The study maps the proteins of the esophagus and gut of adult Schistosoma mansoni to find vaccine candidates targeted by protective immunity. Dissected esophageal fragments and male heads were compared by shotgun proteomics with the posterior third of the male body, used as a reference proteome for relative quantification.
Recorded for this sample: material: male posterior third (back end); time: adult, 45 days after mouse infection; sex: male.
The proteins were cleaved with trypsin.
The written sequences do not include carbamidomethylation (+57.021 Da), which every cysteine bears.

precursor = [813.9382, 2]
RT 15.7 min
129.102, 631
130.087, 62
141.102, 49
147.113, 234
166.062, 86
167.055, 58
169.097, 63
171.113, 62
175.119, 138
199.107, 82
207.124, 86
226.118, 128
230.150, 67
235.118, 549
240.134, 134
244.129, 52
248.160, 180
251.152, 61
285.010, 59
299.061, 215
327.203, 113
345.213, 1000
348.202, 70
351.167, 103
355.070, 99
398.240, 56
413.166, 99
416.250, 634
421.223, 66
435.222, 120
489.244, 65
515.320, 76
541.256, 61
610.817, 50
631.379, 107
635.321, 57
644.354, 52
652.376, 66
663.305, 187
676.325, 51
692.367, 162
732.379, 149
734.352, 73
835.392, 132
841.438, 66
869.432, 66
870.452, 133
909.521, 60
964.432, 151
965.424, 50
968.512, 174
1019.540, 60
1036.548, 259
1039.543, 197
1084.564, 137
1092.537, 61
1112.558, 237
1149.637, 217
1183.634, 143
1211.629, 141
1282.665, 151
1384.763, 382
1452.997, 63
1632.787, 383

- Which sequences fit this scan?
  DKPHLQQQHVAPTK
Probability: 0.99

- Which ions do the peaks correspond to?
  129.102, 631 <y1-H2O>
130.087, 62 <y1-NH3>
141.102, 49 <AP-CO internal>
147.113, 234 <y1>
166.062, 86 <none>
167.055, 58 <none>
169.097, 63 <AP internal>
171.113, 62 <VA internal>
175.119, 138 <none>
199.107, 82 <PT internal>
207.124, 86 <PH-CO internal>
226.118, 128 <b2-H2O>
230.150, 67 <y2-H2O>
235.118, 549 <PH internal>
240.134, 134 <none>
244.129, 52 <b2>
248.160, 180 <y2>
251.152, 61 <HL internal>
285.010, 59 <none>
299.061, 215 <none>
327.203, 113 <y3-H2O>
345.213, 1000 <y3>
348.202, 70 <PHL internal>
351.167, 103 <none>
355.070, 99 <none>
398.240, 56 <y4-H2O>
413.166, 99 <none>
416.250, 634 <y4>
421.223, 66 <none>
435.222, 120 <none>
489.244, 65 <none>
515.320, 76 <y5>
541.256, 61 <none>
610.817, 50 <none>
631.379, 107 <none>
635.321, 57 <none>
644.354, 52 <none>
652.376, 66 <y6>
663.305, 187 <none>
676.325, 51 <none>
692.367, 162 <none>
732.379, 149 <b13-NH3 2+>
734.352, 73 <none>
835.392, 132 <none>
841.438, 66 <none>
869.432, 66 <none>
870.452, 133 <none>
909.521, 60 <none>
964.432, 151 <none>
965.424, 50 <none>
968.512, 174 <none>
1019.540, 60 <none>
1036.548, 259 <y9>
1039.543, 197 <none>
1084.564, 137 <a9>
1092.537, 61 <none>
1112.558, 237 <b9>
1149.637, 217 <y10>
1183.634, 143 <a10>
1211.629, 141 <b10>
1282.665, 151 <b11>
1384.763, 382 <none>
1452.997, 63 <none>
1632.787, 383 <none>

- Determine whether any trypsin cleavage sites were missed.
  There are none.